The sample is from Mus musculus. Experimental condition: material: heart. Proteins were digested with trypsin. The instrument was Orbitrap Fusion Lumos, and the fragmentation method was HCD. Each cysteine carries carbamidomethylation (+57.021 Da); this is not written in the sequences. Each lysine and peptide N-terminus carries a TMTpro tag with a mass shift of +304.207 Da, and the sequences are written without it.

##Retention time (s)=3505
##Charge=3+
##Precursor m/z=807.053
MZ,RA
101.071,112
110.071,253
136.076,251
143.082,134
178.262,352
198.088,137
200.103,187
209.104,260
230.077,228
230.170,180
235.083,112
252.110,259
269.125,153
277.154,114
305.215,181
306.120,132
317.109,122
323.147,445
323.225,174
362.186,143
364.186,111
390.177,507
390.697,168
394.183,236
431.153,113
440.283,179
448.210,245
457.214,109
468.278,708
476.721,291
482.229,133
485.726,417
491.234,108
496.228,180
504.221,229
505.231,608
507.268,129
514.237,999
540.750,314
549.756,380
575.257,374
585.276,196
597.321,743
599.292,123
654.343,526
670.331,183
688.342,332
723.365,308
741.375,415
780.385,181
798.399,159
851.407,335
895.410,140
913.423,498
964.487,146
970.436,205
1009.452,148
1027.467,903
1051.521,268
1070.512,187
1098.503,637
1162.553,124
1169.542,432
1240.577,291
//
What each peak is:
101.071 → immonium Q
110.071 → immonium H
136.076 → immonium Y
143.082 → AA internal
200.103 → AQ internal
209.104 → HA internal
230.077 → GDG internal
252.110 → NH internal
277.154 → LY internal
305.215 → whole tag
317.109 → GSGD internal
323.147 → ANH internal
364.186 → SLY internal
390.177 → y3
394.183 → ANHA internal
440.283 → a1
468.278 → b1
504.221 → y4
575.257 → y5
597.321 → b2
654.343 → b3
688.342 → y6
723.365 → b4-H2O
741.375 → b4
780.385 → b5-H2O
798.399 → b5
851.407 → y7
895.410 → b6-H2O
913.423 → b6
964.487 → y8
970.436 → b7
1009.452 → b8-H2O
1027.467 → b8
1051.521 → y9
1070.512 → a9
1098.503 → b9
1162.553 → y10-NH3
1169.542 → b10
1240.577 → b11
ID: YEGSGDGGAAAQSLYIANHAY
Posterior probability: 99%
Modifications: only the fixed ones | Elemental formula: C100[13C]7H156N26[15N]2O36 | Calculated mass: 2418.1413 Da | Neutral mass: 2418.137 Da | Stretches of unproven order: H19-Y21